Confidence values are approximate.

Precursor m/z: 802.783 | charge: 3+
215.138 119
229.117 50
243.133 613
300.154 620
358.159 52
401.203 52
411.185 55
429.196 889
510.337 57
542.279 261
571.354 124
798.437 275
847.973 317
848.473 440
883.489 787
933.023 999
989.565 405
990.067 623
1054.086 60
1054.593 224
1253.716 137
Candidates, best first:
- ADIEIVAVNDLTDNKTLAHLLK [highly likely]
Modified residues: none
Elemental formula: C106H180N28O35
Calculated mass: 2405.3166 Da
Explained intensity: 95%
Neutral mass: 2405.327 Da
Residues the ladder does not order: A1-I3, N9-L11, T12-A18, H19-K22
Peaks accounted for: 215.14 [internal LT], 229.12 [internal DI], 243.13 [internal IE], 300.15 [b3+], 358.16 [internal DIE], 401.20 [a4+], 411.19 [b4-H2O+], 429.20 [b4+], 510.34 [y4+], 542.28 [b5+], 798.44 [y14++], 847.97 [y15++], 848.47 [y15++ M+1], 883.49 [y16++], 933.02 [y17++], 989.57 [y18++], 990.07 [y18++ M+1], 1054.09 [y19++], 1253.72 [y11+]

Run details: Digestion enzyme: trypsin. Data were collected on Q Exactive.